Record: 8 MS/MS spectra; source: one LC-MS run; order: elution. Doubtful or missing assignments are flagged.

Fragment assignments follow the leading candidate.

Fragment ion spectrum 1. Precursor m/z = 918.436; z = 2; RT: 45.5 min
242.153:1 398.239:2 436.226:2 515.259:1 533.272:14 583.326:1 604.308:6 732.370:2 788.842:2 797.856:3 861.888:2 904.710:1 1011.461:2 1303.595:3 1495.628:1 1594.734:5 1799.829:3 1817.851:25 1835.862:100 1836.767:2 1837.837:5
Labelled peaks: 242.153 is b2, 398.239 is b4, 436.226 is y3, 515.259 is y4-H2O, 533.272 is y4, 583.326 is b6, 604.308 is y5, 732.370 is y6, 788.842 is y14-H2O(2+), 797.856 is y14(2+), 861.888 is y15(2+), 1303.595 is b12, 1495.628 is y13, 1594.734 is y14, 1835.862 is prec
Assignment: IQVGNADQDYQAPSW[Oxidation]K
Chance of being right: 0.70
Precursor neutral mass: 1834.857 Da

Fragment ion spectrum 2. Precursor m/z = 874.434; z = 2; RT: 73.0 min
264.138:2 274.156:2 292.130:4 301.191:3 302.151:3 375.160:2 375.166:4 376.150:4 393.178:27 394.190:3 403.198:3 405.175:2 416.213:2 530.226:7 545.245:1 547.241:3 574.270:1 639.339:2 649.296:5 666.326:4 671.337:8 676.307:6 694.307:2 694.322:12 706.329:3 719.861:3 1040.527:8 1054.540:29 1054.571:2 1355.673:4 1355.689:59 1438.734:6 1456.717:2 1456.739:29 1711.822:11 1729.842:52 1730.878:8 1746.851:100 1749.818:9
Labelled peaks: -
Assignment: no peptide assigned
Precursor neutral mass: 1746.853 Da

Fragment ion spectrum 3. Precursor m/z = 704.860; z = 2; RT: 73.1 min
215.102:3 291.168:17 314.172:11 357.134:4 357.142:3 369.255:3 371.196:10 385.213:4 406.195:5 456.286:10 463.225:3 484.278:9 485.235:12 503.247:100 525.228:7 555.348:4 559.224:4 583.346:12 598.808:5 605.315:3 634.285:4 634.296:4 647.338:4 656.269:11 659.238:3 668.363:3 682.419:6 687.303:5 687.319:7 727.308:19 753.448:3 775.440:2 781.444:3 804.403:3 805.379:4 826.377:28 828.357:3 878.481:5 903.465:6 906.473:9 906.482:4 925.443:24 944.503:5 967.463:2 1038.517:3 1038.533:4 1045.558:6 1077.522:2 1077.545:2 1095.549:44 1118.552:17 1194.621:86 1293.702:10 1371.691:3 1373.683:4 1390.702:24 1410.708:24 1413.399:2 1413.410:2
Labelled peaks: -
Assignment: no peptide assigned
Precursor neutral mass: 1407.705 Da

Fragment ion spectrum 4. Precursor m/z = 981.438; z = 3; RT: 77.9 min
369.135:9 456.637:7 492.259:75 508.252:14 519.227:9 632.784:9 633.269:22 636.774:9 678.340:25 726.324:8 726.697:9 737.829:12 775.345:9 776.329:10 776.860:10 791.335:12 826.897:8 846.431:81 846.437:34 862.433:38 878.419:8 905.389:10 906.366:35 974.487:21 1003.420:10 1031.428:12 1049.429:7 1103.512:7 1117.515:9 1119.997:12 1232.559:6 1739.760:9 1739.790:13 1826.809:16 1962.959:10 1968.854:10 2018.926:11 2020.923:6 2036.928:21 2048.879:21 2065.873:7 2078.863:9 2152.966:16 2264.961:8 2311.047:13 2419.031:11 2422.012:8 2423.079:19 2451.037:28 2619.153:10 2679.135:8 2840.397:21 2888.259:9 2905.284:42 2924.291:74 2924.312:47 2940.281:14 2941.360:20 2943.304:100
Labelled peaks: 492.259 is y4, 519.227 is b5, 633.269 is b6, 678.340 is y5, 791.335 is b8, 846.431 is y7, 905.389 is y15-NH3(2+), 906.366 is b9, 974.487 is y8, 1003.420 is b10, 1103.512 is y9, 1119.997 is y19(2+), 1232.559 is y10, 1739.760 is y14, 1826.809 is y15, 2018.926 is y17-H2O, 2036.928 is y17, 2078.863 is b19-H2O, 2264.961 is b21, 2451.037 is b22, 2619.153 is b24-H2O
Assignment: SM[Oxidation]VNANASDPLSSTTW[Dioxidation]EEQPAWSVMR
Chance of being right: 0.85
Chemical formula: C123H188N34O46S2
Precursor neutral mass: 2941.292 Da

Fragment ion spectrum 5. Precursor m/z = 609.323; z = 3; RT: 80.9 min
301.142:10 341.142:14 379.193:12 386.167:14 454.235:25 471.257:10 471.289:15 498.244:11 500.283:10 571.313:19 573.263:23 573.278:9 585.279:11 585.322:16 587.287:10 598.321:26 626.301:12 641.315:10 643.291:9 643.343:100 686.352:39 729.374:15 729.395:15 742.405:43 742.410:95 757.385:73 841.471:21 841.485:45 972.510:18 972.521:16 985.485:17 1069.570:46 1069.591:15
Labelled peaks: 386.167 is VGDN internal, 471.289 is y4, 573.263 is b5, 643.343 is y6, 686.352 is b6, 729.395 is a7, 742.410 is y7, 757.385 is b7, 841.471 is y8, 972.521 is y9, 985.485 is b9, 1069.570 is y10
Assignment: WVN[Deamidated]TAIAPMVVGDNLPK
Chance of being right: 0.90
Chemical formula: C83H132N20O24S
Precursor neutral mass: 1824.947 Da

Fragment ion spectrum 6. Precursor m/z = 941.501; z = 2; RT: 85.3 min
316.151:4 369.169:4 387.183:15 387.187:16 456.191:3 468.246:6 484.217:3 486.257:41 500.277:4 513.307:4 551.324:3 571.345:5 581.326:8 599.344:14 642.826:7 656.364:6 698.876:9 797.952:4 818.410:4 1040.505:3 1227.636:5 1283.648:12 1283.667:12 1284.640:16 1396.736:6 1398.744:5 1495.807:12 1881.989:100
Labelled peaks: 316.151 is SEV internal, 387.187 is b4, 468.246 is b5-H2O, 486.257 is b5, 551.324 is y5, 571.345 is a6, 581.326 is b6-H2O, 599.344 is b6, 656.364 is b7, 698.876 is y14(2+), 797.952 is y16(2+), 1283.648 is y13, 1284.640 is y13 iso1, 1396.736 is y14, 1495.807 is y15, 1881.989 is prec
Assignment: ASEVVIGGAN[Ammonia-loss]FFGVLGHPK
Chance of being right: 0.35
Precursor neutral mass: 1880.987 Da

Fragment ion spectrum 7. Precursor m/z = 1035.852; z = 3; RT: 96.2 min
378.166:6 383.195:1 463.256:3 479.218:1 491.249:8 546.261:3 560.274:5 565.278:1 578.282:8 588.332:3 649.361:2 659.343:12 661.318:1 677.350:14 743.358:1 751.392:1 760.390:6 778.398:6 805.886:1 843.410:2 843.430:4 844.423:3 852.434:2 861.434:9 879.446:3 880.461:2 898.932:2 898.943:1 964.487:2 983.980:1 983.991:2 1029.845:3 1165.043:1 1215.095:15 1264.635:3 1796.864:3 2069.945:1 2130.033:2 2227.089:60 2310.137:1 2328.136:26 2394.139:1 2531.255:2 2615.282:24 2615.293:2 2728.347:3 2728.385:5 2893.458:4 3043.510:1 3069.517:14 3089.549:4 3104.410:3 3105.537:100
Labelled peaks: 378.166 is b3, 463.256 is a4, 491.249 is b4, 560.274 is b5-H2O, 578.282 is b5, 588.332 is y4, 659.343 is b6-H2O, 677.350 is b6, 751.392 is y5, 760.390 is b7-H2O, 778.398 is b7, 805.886 is y12(2+), 852.434 is y6, 861.434 is b8-H2O, 879.446 is b8, 898.932 is y14(2+), 964.487 is y24(3+), 983.991 is y16(2+), 1029.845 is prec-H2O(3+), 1215.095 is y20(2+), 1264.635 is y21(2+), 1796.864 is y14, 2130.033 is y17, 2227.089 is y18, 2310.137 is y19-H2O, 2328.136 is y19, 2728.347 is y23, 3105.537 is prec
Assignment: VDYLSVTTPYGISVSDWIEQTYPK[Carbamidomethyl]MR
Chance of being right: 0.65
Could also be: VDYLSVTTPYGISVSDWIEQTYPKM[Carbamidomethyl]R (0.10)
Same sequence; the site is what is uncertain.
Precursor neutral mass: 3104.534 Da

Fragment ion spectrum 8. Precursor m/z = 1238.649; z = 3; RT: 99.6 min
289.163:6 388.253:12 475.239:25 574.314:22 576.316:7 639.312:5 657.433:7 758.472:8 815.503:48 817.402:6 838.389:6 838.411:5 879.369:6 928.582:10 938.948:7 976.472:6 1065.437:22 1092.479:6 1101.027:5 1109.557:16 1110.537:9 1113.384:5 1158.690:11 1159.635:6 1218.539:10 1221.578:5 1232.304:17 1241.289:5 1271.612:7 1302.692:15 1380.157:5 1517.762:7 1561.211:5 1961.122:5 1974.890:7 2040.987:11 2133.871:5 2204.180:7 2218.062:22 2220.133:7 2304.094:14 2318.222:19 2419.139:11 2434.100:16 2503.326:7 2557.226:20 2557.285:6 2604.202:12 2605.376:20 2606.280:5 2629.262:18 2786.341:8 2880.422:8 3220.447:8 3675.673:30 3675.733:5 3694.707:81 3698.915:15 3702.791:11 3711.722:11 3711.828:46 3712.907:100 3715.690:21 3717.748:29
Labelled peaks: 388.253 is y4, 639.312 is b6, 657.433 is y7, 758.472 is y8, 815.503 is y9, 838.411 is b8, 928.582 is y10, 1109.557 is b11, 1232.304 is prec-H2O(3+), 1302.692 is y25(2+), 1961.122 is y20, 2503.326 is y24, 2880.422 is b27-H2O, 3712.907 is prec
Assignment: NADPQLAQATVTWNQNTNQFTLVGATIGTGVLAVAK picked at isotope +1
Chance of being right: 0.45
Could also be: NADPQLAQATVTWNQN[Deamidated]TNQFTLVGATIGTGVLAVAK (0.15); NADPQLAQATVTWN[Deamidated]QNTNQFTLVGATIGTGVLAVAK (0.10); NADPQLAQATVTWNQNTN[Deamidated]QFTLVGATIGTGVLAVAK (0.10)
Precursor neutral mass: 3712.925 Da (M+1 peak)

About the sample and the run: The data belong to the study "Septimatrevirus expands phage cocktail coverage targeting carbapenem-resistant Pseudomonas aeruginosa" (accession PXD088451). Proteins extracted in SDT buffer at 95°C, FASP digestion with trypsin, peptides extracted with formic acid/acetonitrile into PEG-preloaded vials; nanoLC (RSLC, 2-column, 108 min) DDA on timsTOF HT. Protein cleavage by trypsin. Run on timsTOF HT.